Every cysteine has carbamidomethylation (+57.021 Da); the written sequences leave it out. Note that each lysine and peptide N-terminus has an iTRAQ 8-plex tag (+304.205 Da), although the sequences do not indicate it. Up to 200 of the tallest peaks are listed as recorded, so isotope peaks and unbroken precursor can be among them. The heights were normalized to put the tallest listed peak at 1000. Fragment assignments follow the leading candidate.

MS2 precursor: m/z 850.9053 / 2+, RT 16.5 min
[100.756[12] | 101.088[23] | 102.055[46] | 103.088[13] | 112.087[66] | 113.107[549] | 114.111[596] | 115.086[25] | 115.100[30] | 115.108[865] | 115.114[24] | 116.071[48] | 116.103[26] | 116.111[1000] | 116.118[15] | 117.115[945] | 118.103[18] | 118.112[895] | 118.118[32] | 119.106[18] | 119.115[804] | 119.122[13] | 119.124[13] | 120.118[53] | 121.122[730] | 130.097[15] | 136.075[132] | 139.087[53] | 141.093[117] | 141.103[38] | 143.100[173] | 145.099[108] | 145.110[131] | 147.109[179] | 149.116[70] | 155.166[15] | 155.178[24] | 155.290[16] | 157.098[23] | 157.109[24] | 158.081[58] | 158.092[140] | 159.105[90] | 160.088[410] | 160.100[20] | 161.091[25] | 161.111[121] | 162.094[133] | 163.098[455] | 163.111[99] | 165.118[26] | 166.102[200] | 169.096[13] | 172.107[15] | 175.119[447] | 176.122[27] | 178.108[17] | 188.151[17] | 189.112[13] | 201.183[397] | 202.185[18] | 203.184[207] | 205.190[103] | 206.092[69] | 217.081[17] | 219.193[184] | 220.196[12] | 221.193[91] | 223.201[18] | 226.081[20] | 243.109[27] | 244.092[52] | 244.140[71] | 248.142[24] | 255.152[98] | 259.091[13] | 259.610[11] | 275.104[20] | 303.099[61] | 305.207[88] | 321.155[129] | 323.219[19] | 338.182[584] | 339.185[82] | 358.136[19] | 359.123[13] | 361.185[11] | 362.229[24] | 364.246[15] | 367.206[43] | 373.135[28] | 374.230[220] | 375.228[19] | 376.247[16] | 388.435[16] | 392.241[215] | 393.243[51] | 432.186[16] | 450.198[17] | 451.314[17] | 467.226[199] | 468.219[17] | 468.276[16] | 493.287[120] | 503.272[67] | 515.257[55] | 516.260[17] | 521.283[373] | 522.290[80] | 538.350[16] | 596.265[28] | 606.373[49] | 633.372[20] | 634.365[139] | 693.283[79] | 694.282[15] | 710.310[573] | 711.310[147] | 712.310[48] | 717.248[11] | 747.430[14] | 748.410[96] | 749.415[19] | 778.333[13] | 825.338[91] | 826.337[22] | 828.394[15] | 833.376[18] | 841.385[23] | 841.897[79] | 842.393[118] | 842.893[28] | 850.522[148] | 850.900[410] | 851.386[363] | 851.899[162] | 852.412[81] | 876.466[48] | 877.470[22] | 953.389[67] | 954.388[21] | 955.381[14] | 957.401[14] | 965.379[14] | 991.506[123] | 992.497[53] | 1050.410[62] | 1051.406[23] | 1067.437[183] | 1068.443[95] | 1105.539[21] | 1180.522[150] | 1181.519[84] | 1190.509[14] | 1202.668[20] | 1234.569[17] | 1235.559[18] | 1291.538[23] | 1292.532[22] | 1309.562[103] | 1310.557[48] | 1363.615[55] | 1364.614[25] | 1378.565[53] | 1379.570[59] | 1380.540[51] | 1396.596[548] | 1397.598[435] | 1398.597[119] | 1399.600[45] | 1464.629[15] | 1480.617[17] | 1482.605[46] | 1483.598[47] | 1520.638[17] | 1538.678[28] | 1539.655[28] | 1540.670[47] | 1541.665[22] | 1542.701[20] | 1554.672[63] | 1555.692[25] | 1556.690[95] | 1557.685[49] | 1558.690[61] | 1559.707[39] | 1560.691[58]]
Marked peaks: 175.119 y1; 338.182 y2; 467.226 y3; 596.265 y4; 710.310 y5; 825.338 y6; 953.389 y7; 1067.437 y8; 1180.522 y9; 1309.562 y10; 392.241 b1; 521.283 b2; 634.365 b3; 748.410 b4; 876.466 b5; 991.506 b6; 1105.539 b7; 1234.569 b8; 1363.615 b9; 157.109 y1-H2O; 158.092 y1-NH3; 321.155 y2-NH3; 450.198 y3-NH3; 693.283 y5-NH3; 1050.410 y8-NH3; 1291.538 y10-H2O; 503.272 b2-H2O; 364.246 a1; 493.287 a2; 606.373 a3; 841.897 parent-H2O++; 842.393 parent-NH3++; 850.900 parent++; 243.109 int(NQ); 244.092 int(QD); 259.091 int(EE); 358.136 int(NQD); 373.135 int(NEE); 102.055 immonium E; 112.087 immonium R-NH3; 136.075 immonium Y; 113.107 tag reporter; 114.111 tag reporter; 115.108 tag reporter; 115.114 tag reporter; 116.103 tag reporter; 116.111 tag reporter; 116.118 tag reporter; 117.115 tag reporter; 118.103 tag reporter; 118.112 tag reporter; 118.118 tag reporter; 119.106 tag reporter; 119.115 tag reporter; 119.122 tag reporter; 120.118 tag reporter; 121.122 tag reporter; 176.122 y1 iso1; 339.185 y2 iso1; 393.243 b1 iso1; 522.290 b2 iso1; 694.282 y5-NH3 iso1; 711.310 y5 iso1; 712.310 y5 iso2; 749.415 b4 iso1; 826.337 y6 iso1; 842.893 parent-NH3++ iso1; 877.470 b5 iso1; 954.388 y7 iso1; 1051.406 y8-NH3 iso1; 1068.443 y8 iso1; 1181.519 y9 iso1; 1292.532 y10-H2O iso1; 1310.557 y10 iso1; 1364.614 b9 iso1
Top candidate: SEINQDNEEYR
Confidence in the match: 99%
Competing matches: n/a
Theoretical neutral mass: 1699.7956 Da; Precursor error: +0.3 ppm; Explained intensity: 62%; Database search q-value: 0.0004; Protein: Haem-binding uptake Tiki superfamily ChaN domain-containing protein (MAE_12580, B0JT36); Residues: 165-175; Measured neutral mass: 1699.796 Da; Order taken from the database: none

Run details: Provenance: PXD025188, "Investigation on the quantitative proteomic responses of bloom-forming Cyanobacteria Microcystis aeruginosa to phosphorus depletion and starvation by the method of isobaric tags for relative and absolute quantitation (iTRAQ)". Material from Microcystis aeruginosa was analysed. Protease for the digest: trypsin. Spectra were recorded on Q Exactive HF using HCD fragmentation.